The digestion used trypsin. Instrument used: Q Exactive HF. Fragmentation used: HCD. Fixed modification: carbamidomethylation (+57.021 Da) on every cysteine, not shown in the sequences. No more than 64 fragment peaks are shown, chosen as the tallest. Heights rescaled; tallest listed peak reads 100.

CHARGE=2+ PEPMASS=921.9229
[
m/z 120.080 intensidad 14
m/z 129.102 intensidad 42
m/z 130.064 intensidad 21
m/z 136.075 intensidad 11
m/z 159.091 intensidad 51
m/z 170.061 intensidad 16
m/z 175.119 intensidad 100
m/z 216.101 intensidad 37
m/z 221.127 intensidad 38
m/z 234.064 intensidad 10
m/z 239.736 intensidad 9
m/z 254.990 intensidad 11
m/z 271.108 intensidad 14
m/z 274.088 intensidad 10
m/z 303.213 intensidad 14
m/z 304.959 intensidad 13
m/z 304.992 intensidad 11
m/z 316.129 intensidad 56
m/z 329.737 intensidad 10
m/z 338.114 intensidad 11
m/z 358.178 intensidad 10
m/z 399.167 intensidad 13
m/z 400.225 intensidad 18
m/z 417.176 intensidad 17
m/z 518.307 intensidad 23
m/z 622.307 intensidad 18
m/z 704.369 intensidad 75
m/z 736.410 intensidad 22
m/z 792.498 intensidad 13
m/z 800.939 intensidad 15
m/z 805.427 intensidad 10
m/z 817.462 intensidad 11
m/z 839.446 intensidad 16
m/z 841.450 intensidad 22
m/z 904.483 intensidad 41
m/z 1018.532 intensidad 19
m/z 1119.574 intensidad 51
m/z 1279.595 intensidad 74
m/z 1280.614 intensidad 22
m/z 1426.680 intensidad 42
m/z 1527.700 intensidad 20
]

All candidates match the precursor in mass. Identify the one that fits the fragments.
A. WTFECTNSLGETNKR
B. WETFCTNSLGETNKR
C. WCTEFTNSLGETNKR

The answer is B.

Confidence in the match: confident, 99%
Interpreted peaks:
ion	m/z
imm. F	120.080
imm. W	159.091
y1	175.119
y2	303.213
b2	316.129
b3-H2O	399.167
y3-NH3	400.225
b3	417.176
y4	518.307
y6	704.369
y7	817.462
y8	904.483
y9	1018.532
y10	1119.574
y11	1279.595
y12	1426.680
y13	1527.700